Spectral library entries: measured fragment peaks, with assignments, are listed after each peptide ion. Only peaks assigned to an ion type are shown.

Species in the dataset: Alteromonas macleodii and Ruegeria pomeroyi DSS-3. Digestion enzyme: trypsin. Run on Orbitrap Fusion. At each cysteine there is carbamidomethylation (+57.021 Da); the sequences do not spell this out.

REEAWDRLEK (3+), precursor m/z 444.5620
159.0915 100 imm W
258.1436 10 y2-H2O
269.1241 6 b2-NH3
273.1735 9 y4++
286.1507 29 b2
387.1979 26 a3
398.1651 7 b3-NH3
399.2344 7 int. RLE
415.1930 92 b3
438.8877 8 p-NH3+++
463.7104 14 b7-NH3++
472.2224 81 b7++
486.2305 67 b4
514.2608 7 int. DRLE
528.7653 17 b8++
545.3417 10 y4
579.2878 76 y9-H2O++
584.7739 9 b9-NH3++
593.2856 64 b9++
642.3561 15 y5-H2O
643.3439 21 y5-NH3
660.3666 51 y5
672.3101 11 b5
770.3075 6 b6-NH3
787.3359 32 b6
829.4236 7 y6-NH3
846.4456 13 y6
926.4102 7 b7-NH3
Match probability: 99%

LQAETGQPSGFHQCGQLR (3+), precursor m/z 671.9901
175.1189 52 y1
225.1229 32 b2-NH3
242.1497 73 b2
287.1340 24 int. TGQ
288.2027 19 y2
313.1852 17 b3
449.7201 8 y7++
473.2844 7 y4
551.7673 12 y9++
633.3124 25 y5
635.2987 18 y11-NH3++
643.8060 100 y11++
699.3271 7 y12-NH3++
761.3723 30 y6
786.8669 18 y14++
886.9069 23 y16++
898.4310 28 y7
1189.5614 20 y10
1286.6056 93 y11
Match probability: 99%

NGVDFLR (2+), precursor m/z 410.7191
155.0451 2 b2-NH3
157.0968 3 int. GV
157.1085 1 y1-H2O
158.0921 7 y1-NH3
172.0714 30 b2
175.1187 44 y1
233.1644 5 int. FL-CO
235.1072 8 int. DF-CO
253.1290 2 b3-H2O
254.1128 8 b3-NH3
261.1599 2 int. FL
263.1021 9 int. DF
271.1400 9 b3
271.1760 11 y2-NH3
288.2023 20 y2
376.1853 2 int. DFL
401.7144 1 p-H2O++
418.2440 4 y3-NH3
435.2711 53 y3
532.2833 5 y4-H2O
533.2748 6 y4-NH3
550.2977 100 y4
649.3653 16 y5
706.3867 21 y6
Match probability: 99%

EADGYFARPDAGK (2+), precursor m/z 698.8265
173.0921 52 a2
183.0765 42 b2-H2O
186.1241 16 y2-H2O
187.0716 11 int. AD
201.0874 15 b2
204.1340 28 y2
244.0931 16 int. ADG
258.1446 43 y3-NH3
275.1714 65 y3
298.1028 29 b3-H2O
355.1249 29 b4-H2O
469.2428 15 y5-H2O
487.2502 30 y5
541.2740 29 y10++
598.7888 16 y11++
643.3457 22 y6
689.8243 28 p-H2O++
714.3911 59 y7
861.4570 100 y8
910.4111 12 b8
1024.5238 25 y9
1081.5397 45 y10
1104.4769 24 b10-H2O
1122.4977 27 b10
1196.5692 46 y11
1250.5577 13 b12
Match probability: 99%

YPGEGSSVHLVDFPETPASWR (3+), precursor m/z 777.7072
155.0816 10 int. PG
171.1125 7 int. TP-CO
175.1189 17 y1
199.1075 9 int. TP
227.1023 16 int. PE
233.1282 24 a2
251.1498 8 int. HL
261.1230 14 b2
270.1451 8 int. TPA
284.1244 16 int. PGE
308.6634 6 y5++
328.1497 12 int. PET
447.1872 7 b4
457.7034 54 b9++
465.2443 8 int. HLVD
472.2347 17 y8++
514.2465 18 b10++
599.2971 12 y5-NH3
616.3188 50 y5
621.2936 31 b12++
717.3660 30 y6
759.3279 8 b8-H2O
828.4020 6 y7-H2O
846.4108 19 y7
914.3975 13 b9
943.4623 100 y8
1027.4915 5 b10
1035.9990 11 y19++
1084.5159 6 y20++
1090.5309 45 y9
1205.5590 44 y10
1304.6261 36 y11
1388.6598 7 b13
1417.7189 13 y12
Match probability: 99%

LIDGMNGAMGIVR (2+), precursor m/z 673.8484
158.0921 3 y1-NH3
171.1128 3 int. GI
175.1188 21 y1
185.1647 3 int. IV-CO
199.1803 84 a2
213.1598 3 int. IV
227.1750 18 b2
243.1103 3 int. NGA
257.1597 4 y2-NH3
274.1870 8 y2
286.1389 7 int. IDG
302.1524 2 int. MGI
304.0957 9 int. DGM
342.2028 6 b3
387.2710 2 y3
399.2233 4 b4
417.1783 4 int. IDGM
444.2926 16 y4
575.3375 15 y5
646.3704 9 y6
703.3906 35 y7
800.4067 7 y8-NH3
817.4332 50 y8
948.4745 11 y9
988.4689 4 y10-NH3
1005.4953 45 y10
1102.5127 5 y11-H2O
1103.4985 11 y11-NH3
1120.5226 100 y11
1233.6014 4 y12
Match probability: 99%